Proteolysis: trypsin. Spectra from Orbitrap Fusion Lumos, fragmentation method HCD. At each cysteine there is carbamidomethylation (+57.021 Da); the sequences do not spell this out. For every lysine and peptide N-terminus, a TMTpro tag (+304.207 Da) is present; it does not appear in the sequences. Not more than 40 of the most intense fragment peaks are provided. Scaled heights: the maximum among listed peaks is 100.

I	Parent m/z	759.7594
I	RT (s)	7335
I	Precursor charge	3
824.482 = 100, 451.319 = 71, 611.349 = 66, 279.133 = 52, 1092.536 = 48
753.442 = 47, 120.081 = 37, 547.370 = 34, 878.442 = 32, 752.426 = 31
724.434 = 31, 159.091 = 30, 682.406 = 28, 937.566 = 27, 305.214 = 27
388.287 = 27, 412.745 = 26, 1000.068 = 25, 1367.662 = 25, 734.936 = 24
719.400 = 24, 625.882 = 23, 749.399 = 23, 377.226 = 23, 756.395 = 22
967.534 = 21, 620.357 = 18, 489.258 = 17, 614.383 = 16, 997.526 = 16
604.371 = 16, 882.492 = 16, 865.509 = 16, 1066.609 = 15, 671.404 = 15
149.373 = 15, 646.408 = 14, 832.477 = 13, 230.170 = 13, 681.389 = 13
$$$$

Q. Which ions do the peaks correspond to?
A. [(279.133, "y2"), (882.492, "y5"), (997.526, "y6"), (682.406, "b3"), (753.442, "b4"), (824.482, "b5"), (937.566, "b6"), (1066.609, "b7"), (1000.068, "b13 2+"), (604.371, "NGK internal"), (719.400, "DNGK internal"), (305.214, "tag ion")]

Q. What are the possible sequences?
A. TYLAALETLDNGKPY - near certain